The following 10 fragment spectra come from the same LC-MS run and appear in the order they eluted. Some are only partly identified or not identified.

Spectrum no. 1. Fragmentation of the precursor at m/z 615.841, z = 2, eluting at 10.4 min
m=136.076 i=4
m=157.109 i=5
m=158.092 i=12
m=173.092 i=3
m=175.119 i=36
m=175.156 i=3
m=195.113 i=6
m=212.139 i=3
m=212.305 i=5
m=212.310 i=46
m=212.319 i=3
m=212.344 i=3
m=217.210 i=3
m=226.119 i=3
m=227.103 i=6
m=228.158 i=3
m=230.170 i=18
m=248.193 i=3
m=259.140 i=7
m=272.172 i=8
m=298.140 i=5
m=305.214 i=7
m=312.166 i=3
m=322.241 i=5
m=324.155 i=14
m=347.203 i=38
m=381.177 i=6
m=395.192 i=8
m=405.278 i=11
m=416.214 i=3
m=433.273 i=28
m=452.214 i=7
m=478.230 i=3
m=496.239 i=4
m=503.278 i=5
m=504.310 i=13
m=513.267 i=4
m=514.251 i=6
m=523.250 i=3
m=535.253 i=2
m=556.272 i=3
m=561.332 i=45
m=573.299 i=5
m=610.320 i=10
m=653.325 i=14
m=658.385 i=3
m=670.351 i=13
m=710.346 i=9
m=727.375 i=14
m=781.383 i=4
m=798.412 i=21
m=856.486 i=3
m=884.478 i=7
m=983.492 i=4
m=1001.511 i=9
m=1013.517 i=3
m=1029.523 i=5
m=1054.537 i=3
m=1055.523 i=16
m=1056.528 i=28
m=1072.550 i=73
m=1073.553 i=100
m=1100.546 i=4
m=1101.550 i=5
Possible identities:
1. [TMTpro]-QAGPEPTAR (possible, 50%)
2. [TMTpro]-AQGPEPTAR (unlikely, 10%)
Matched peaks for the first candidate: y1 = 175.119; y3 = 347.203; y5 = 573.299; y6 = 670.351; y7 = 727.375; y8 = 798.412; b1 = 433.273; b2 = 504.310; b3 = 561.332; b4 = 658.385; b6 = 884.478; y1-H2O = 157.109; y1-NH3 = 158.092; y5-NH3 = 556.272; y6-NH3 = 653.325; y7-NH3 = 710.346; y8-NH3 = 781.383; a1 = 405.278; a6 = 856.486; internal AGP = 226.119; internal PEP = 324.155; internal GPEP = 381.177; internal PEPTA = 496.239; cleaved tag = 305.214

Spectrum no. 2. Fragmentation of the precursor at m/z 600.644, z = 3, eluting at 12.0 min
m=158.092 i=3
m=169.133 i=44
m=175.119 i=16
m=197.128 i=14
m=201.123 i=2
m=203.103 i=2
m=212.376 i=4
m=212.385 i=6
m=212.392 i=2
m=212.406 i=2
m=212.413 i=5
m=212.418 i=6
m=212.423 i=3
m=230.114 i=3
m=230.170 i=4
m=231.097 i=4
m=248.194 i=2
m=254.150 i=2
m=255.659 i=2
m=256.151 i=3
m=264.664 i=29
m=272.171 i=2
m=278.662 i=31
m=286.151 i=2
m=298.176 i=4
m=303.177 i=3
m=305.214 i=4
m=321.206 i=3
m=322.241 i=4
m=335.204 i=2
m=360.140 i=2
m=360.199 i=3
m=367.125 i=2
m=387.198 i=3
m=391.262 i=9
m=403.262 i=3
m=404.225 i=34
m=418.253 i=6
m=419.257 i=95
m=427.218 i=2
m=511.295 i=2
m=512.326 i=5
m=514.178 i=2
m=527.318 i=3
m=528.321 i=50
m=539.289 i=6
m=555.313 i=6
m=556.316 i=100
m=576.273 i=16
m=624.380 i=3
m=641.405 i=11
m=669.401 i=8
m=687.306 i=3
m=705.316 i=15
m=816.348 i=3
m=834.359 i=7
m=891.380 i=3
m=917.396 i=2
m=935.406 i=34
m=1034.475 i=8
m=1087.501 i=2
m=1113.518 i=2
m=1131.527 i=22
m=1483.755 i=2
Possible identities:
1. [TMTpro]-NHIPVTEEGDTQR (confident, 99%)
Modified residues: a TMTpro tag on the N-terminus
Formula: C69[13C]7H123N21[15N]2O27
Cleavages seen: 11 of 12
Matched peaks: y1 = 175.119; y2 = 303.177; y3 = 404.225; y5 = 576.273; y6 = 705.316; y7 = 834.359; y8 = 935.406; y9 = 1034.475; y10 = 1131.527; b1 = 419.257; b2 = 556.316; b2(2+) = 278.662; b3 = 669.401; b3(2+) = 335.204; y1-NH3 = 158.092; y2-NH3 = 286.151; y3-NH3 = 387.198; y6-H2O = 687.306; y7-H2O = 816.348; y8-H2O = 917.396; y10-H2O = 1113.518; b2-NH3 = 539.289; a1 = 391.262; a2 = 528.321; a3 = 641.405; internal PV-CO = 169.133; internal PV = 197.128; internal VT = 201.123; internal TE-CO = 203.103; internal TQ = 230.114; internal TE = 231.097; internal PVT = 298.176; internal TEE = 360.140; internal PVTE = 427.218; cleaved tag = 305.214

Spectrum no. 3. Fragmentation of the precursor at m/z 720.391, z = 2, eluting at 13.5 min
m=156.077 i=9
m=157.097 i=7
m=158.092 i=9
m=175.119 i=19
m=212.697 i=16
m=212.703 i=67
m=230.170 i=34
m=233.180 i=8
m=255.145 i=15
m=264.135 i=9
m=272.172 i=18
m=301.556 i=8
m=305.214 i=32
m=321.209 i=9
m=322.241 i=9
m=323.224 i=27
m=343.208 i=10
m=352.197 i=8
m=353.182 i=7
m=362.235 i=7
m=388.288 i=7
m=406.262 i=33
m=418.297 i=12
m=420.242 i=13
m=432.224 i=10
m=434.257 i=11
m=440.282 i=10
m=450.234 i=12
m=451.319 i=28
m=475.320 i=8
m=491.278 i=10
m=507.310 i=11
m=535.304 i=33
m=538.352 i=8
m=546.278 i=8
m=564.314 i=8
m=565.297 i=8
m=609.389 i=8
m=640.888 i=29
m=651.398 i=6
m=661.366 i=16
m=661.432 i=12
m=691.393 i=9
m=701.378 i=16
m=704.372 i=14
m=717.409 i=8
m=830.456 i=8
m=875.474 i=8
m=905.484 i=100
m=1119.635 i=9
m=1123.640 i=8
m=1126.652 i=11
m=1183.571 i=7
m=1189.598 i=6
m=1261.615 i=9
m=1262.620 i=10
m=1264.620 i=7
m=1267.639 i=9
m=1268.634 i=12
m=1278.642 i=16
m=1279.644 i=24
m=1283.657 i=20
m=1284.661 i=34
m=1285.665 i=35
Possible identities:
1. [TMTpro]-TEPSPPPSAPR (likely, 65%)
Matched peaks: y1 = 175.119; y2 = 272.172; y3 = 343.208; y9 = 905.484; b1 = 406.262; b2 = 535.304; y1-NH3 = 158.092; y2-NH3 = 255.145; y7-NH3 = 704.372; y7-H2O(2+) = 352.197; b4-H2O = 701.378; a2 = 507.310; internal PPSA = 353.182; internal PPPSA = 450.234; cleaved tag = 305.214

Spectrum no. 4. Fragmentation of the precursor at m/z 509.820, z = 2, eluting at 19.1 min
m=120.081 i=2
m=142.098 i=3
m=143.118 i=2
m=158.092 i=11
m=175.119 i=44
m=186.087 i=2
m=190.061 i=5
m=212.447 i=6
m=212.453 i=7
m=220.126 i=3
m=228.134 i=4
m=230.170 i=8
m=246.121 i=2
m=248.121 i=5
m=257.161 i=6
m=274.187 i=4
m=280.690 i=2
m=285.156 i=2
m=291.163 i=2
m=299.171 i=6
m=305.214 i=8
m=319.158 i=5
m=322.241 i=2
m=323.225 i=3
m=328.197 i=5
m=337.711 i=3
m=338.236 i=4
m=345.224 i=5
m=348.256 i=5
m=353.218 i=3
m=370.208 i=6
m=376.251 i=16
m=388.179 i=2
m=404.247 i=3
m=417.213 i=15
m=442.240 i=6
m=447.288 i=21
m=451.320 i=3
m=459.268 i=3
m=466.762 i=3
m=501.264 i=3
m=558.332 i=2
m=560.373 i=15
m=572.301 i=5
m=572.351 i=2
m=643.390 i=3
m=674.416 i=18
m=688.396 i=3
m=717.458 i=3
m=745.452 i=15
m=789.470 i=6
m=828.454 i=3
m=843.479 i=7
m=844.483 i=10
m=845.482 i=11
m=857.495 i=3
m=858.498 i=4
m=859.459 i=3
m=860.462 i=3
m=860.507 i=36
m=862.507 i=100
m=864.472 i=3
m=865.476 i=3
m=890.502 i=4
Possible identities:
1. [TMTpro]-AALNAVR (probable, 90%)
Modified residues: a TMTpro tag on the N-terminus
Formula: C38[13C]7H80N12[15N]2O12
Cleavages seen: 6 of 6
Matched peaks: y1 = 175.119; y2 = 274.187; y3 = 345.224; y4 = 459.268; y5 = 572.351; y6 = 643.390; b1 = 376.251; b2 = 447.288; b3 = 560.373; b4 = 674.416; b5 = 745.452; y1-NH3 = 158.092; y2-NH3 = 257.161; y3-NH3 = 328.197; y4-NH3 = 442.240; a1 = 348.256; a5 = 717.458; internal NAV = 285.156; internal ALN = 299.171; internal ALNA = 370.208; cleaved tag = 305.214

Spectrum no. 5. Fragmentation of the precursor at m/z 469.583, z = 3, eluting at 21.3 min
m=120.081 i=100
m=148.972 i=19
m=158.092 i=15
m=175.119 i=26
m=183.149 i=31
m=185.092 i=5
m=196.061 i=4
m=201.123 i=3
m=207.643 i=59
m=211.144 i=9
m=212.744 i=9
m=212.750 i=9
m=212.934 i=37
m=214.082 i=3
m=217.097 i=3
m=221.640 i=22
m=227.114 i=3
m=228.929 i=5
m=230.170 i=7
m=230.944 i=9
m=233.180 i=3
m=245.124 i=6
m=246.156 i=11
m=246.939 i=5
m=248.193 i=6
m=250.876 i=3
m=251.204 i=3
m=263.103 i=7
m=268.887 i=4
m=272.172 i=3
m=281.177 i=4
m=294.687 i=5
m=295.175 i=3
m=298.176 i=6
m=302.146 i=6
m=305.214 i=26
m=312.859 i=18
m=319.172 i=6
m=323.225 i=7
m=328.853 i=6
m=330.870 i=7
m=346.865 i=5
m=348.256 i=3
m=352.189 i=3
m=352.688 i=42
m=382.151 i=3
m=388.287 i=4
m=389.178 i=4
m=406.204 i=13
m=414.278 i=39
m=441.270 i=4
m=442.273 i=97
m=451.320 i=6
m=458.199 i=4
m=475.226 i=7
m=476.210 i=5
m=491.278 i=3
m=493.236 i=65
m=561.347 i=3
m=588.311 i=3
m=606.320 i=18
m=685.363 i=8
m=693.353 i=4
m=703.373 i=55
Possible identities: no confident match

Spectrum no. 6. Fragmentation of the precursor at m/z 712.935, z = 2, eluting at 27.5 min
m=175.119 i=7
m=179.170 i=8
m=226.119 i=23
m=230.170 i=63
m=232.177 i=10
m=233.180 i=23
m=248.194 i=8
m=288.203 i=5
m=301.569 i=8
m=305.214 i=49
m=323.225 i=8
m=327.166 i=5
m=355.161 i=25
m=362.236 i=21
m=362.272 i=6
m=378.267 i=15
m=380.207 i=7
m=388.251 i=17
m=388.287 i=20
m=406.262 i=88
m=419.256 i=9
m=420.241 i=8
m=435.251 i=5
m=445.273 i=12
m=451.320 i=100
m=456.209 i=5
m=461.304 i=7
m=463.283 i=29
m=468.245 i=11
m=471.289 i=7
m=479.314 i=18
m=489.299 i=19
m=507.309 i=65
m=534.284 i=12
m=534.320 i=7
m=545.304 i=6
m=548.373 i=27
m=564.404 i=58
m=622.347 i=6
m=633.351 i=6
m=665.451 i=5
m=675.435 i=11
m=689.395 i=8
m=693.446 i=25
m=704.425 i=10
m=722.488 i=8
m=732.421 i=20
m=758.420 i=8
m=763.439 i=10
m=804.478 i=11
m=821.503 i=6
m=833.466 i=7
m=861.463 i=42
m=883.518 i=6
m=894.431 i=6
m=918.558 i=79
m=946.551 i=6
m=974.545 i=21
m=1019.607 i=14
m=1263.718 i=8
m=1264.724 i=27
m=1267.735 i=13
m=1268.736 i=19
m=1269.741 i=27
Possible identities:
1. [TMTpro]-TTPQELK[TMTpro] (probable, 95%)
Modified residues: a TMTpro tag on the N-terminus and a TMTpro tag on K7
Formula: C51[13C]14H111N11[15N]4O19
Cleavages seen: 6 of 6
Matched peaks: y1 = 451.320; y2 = 564.404; y3 = 693.446; y4 = 821.503; y5 = 918.558; y6 = 1019.607; b1 = 406.262; b2 = 507.309; b4 = 732.421; b5 = 861.463; b6 = 974.545; y3-H2O = 675.435; y4-NH3 = 804.478; b2-H2O = 489.299; a1 = 378.267; a2 = 479.314; a5 = 833.466; a6 = 946.551; parent-NH3(2+) = 704.425; internal PQ = 226.119; internal TPQ = 327.166; internal PQE = 355.161; internal TPQE = 456.209; internal PQEL = 468.245; cleaved tag = 305.214

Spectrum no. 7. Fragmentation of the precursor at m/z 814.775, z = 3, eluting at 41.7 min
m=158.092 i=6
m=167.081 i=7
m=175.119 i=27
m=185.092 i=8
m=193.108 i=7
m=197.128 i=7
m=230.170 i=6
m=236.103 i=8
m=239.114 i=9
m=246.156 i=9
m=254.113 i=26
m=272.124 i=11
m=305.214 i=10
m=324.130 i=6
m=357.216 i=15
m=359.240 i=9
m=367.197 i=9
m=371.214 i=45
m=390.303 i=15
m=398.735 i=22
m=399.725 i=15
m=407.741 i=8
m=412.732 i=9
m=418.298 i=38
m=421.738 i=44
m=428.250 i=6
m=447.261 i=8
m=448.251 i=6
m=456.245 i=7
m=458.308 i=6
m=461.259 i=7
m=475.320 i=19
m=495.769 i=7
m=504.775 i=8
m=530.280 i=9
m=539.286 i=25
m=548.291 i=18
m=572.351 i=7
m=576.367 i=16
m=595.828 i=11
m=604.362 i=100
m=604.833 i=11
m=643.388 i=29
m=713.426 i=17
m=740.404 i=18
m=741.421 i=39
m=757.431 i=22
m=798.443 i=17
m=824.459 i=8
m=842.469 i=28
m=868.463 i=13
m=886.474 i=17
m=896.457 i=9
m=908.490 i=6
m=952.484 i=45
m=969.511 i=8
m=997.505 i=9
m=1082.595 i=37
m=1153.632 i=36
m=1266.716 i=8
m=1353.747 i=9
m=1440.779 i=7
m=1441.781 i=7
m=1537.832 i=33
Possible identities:
1. [Acetyl]-PIRVAGSTSLELFNTEPSGIRR (possible, 55%)
Matched peaks: y1 = 175.119; b8 = 824.459; b8(2+) = 412.732; b9(2+) = 456.245; b11 = 1153.632; b12 = 1266.716; y1-NH3 = 158.092; b4-NH3(2+) = 246.156

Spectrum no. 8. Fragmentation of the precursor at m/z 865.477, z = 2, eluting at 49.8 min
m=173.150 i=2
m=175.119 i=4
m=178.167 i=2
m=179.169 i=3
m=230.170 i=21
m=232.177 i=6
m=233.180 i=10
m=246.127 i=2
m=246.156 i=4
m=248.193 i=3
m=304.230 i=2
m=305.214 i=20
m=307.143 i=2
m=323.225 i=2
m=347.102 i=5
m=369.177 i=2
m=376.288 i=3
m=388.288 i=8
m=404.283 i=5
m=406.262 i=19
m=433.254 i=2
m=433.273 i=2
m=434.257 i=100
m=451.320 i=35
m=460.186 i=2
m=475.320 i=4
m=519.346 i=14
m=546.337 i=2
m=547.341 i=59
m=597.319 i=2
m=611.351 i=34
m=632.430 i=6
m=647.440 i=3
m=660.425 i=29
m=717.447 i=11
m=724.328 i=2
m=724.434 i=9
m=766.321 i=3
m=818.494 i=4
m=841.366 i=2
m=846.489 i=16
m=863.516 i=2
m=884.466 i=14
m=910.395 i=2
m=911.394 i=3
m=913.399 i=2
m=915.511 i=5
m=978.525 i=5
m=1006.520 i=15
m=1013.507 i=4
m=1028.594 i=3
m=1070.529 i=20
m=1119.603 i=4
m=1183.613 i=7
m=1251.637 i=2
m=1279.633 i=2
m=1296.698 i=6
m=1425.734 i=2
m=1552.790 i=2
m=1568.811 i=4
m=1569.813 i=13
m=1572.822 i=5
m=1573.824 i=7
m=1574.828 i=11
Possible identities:
1. [TMTpro]-EIIGEC[Carbamidomethyl]IC[Carbamidomethyl]K[TMTpro] (confident, 99%)
Modified residues: a TMTpro tag on the N-terminus, carbamidomethylation on C6, carbamidomethylation on C8 and a TMTpro tag on K9
Formula: C62[13C]14H130N14[15N]4O22S2
Cleavages seen: 8 of 8
Matched peaks: y1 = 451.320; y2 = 611.351; y3 = 724.434; y4 = 884.466; y5 = 1013.507; y6 = 1070.529; y7 = 1183.613; y8 = 1296.698; b1 = 434.257; b2 = 547.341; b3 = 660.425; b4 = 717.447; b5 = 846.489; b6 = 1006.520; b7 = 1119.603; b8 = 1279.633; a1 = 406.262; a2 = 519.346; a3 = 632.430; a5 = 818.494; a6 = 978.525; a8 = 1251.637; internal GEC[Carbamidomethyl] = 347.102; internal IGEC[Carbamidomethyl] = 460.186; cleaved tag = 305.214

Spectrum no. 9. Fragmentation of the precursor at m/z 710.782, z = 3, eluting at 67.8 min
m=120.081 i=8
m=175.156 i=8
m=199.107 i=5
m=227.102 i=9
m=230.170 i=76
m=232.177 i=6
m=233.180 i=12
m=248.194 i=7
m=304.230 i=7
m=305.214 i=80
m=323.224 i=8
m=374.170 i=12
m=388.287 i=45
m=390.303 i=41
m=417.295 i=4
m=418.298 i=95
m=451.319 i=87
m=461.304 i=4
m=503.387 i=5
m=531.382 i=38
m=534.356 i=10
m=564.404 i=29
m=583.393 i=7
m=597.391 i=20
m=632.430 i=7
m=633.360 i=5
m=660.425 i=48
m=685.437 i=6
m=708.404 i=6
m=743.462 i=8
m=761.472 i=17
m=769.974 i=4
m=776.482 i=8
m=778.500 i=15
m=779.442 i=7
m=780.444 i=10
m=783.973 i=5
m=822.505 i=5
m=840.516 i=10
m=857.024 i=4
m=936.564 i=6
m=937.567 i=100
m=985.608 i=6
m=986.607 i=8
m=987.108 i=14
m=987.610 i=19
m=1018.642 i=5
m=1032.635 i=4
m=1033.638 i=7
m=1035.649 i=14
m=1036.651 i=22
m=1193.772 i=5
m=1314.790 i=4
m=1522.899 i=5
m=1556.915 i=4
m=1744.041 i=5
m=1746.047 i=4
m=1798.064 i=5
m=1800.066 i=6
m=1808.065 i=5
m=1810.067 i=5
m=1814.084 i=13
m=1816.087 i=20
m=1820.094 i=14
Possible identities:
1. [TMTpro]-LLETK[TMTpro]PEFLK[TMTpro] (confident, 99%)
Modified residues: a TMTpro tag on the N-terminus, a TMTpro tag on K5 and a TMTpro tag on K10
Formula: C82[13C]21H171N15[15N]6O25
Cleavages seen: 8 of 9
Matched peaks: y1 = 451.319; y2 = 564.404; y4 = 840.516; y5 = 937.567; y6(2+) = 685.437; y9(2+) = 857.024; b1 = 418.298; b2 = 531.382; b3 = 660.425; b4 = 761.472; b5 = 1193.772; b5(2+) = 597.391; b8(2+) = 783.973; y4-H2O = 822.505; b4-H2O = 743.462; a1 = 390.303; a2 = 503.387; a3 = 632.430; internal PE-CO = 199.107; internal PE = 227.102; internal PEF = 374.170; internal TK[TMTpro] = 534.356; internal LETK[TMTpro] = 776.482; imm F = 120.081; cleaved tag = 305.214

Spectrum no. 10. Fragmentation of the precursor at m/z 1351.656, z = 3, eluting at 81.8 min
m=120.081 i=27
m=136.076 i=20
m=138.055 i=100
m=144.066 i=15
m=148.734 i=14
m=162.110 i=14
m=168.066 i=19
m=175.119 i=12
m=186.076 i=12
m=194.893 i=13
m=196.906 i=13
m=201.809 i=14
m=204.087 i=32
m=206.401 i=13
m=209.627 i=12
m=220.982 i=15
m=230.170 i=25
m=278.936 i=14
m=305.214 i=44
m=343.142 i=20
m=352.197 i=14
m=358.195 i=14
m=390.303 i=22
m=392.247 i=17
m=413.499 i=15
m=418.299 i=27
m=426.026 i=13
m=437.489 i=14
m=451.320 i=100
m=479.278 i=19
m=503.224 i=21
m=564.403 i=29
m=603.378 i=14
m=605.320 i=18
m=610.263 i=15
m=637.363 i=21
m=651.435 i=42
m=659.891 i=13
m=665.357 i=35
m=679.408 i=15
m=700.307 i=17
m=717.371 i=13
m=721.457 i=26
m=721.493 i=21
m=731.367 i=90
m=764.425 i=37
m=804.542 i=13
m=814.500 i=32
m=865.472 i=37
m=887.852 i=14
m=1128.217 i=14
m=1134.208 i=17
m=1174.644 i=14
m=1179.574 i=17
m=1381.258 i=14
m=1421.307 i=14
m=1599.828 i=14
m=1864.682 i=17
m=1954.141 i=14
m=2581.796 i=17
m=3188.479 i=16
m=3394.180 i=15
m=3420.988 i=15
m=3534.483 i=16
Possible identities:
1. [TMTpro]-SSWVM[Oxidation]TC[Carbamidomethyl]AYAPSGNFVAC[Carbamidomethyl]GGLDNIC[Carbamidomethyl]SIYSLK[TMTpro] (probable, 90%)
Modified residues: a TMTpro tag on the N-terminus, oxidation on M5, carbamidomethylation on C7, carbamidomethylation on C18, carbamidomethylation on C25 and a TMTpro tag on K31
Formula: C165[13C]14H276N40[15N]4O54S4
Cleavages seen: 9 of 30
Matched peaks: y1 = 451.320; y2 = 564.403; y3 = 651.435; y4 = 814.500; y7 = 1174.644; b1 = 392.247; b2 = 479.278; b3 = 665.357; b4 = 764.425; b8-CH4SO = 1179.574; a3 = 637.363; internal PSGNF = 503.224; imm F = 120.081; imm Y = 136.076; cleaved tag = 305.214

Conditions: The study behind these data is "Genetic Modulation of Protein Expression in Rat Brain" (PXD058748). organism=Rattus norvegicus. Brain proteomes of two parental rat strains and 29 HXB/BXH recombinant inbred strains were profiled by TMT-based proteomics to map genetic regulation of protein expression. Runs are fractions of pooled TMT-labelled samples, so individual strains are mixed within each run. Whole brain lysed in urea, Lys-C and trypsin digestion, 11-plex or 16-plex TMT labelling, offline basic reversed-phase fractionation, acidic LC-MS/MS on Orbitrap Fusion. Recorded for this sample: material: whole brain. Digestion: trypsin. MS/MS on Orbitrap Fusion, fragmentation by HCD.